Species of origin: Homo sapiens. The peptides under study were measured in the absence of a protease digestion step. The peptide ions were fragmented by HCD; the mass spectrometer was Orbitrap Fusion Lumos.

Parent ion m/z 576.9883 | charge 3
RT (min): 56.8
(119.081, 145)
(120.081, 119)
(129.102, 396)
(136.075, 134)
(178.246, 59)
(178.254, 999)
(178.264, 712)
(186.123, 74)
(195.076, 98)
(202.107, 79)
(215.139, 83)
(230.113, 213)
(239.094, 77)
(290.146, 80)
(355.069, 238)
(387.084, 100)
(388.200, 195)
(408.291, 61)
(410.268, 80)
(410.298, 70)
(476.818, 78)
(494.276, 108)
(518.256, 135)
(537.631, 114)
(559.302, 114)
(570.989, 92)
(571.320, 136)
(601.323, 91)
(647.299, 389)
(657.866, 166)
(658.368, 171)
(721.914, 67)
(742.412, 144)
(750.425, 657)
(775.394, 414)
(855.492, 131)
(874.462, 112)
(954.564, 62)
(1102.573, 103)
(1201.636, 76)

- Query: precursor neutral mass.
  Taking the proton mass 1.00728 off the m/z and then multiplying by 3 gives 1727.943 Da.

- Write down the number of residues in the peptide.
  It has 15 residues.

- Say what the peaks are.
  GK internal at 186.12, b2 at 230.11, y2 at 290.15, y6 2+ at 388.20, y8 2+ at 494.28, y4 at 518.26, parent-H2O 3+ at 570.99, parent-H2O 3+ iso1 at 571.32, y10 2+ at 601.32, y5 at 647.30, y11 2+ at 657.87, y11 2+ iso1 at 658.37, y12 2+ at 721.91, b7 at 742.41, y13 2+ at 750.43, y6 at 775.39, b8 at 855.49, y7 at 874.46, b9 at 954.56, y9 at 1102.57, y10 at 1201.64

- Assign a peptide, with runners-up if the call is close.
  TQGKIVDLVKELDRD (99%)

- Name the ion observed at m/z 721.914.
  m/z 721.914 is labelled y12 2+, which refers to the last 12 residues (KIVDLVKELDRD), charge 2+.

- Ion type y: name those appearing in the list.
  y2, y4, y5, y6, y7, y8, y9, y10, y11, y12 and y13.

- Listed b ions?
  b2, b7, b8 and b9.

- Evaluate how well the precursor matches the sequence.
  The theoretical m/z is 576.9879, which gives an error of +0.8 ppm.